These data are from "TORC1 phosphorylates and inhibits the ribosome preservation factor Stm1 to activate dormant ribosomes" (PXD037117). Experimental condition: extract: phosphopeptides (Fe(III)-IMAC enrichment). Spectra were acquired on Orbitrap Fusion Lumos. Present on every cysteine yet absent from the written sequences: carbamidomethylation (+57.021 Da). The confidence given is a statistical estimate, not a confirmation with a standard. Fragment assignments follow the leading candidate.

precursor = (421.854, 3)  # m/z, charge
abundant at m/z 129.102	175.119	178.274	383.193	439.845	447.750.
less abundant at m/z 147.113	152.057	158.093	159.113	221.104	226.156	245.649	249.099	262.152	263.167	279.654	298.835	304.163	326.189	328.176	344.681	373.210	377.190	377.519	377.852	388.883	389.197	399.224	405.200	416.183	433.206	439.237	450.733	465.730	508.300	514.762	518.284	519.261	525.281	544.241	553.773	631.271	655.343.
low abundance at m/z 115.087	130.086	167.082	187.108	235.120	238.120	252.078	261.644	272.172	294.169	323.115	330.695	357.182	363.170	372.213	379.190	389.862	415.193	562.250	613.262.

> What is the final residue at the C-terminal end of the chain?
Arginine, i.e. R.

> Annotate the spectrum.
y1 +R = 175.119 | y2 +E = 304.163 | y3 +E = 433.206 | y4 +E = 562.250 | b6^2 = 416.183 | y1-NH3 = 158.093 | y3-H2O = 415.193 | y4-H2O = 544.241 | y5-H3PO4 = 631.271 | y7-H3PO4^2 = 450.733 | y8-H3PO4^2 = 519.261 | b2-NH3 = 249.099 | b3-NH3 = 405.200 | b4-NH3 = 518.284 | precursor-H3PO4^3 = 389.197

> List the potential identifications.
QHRLS(ph)EEER (99%)

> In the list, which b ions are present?
b6.

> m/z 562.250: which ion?
m/z 562.250 is due to y4, that is, the last 4 residues (EEER), charge 1+.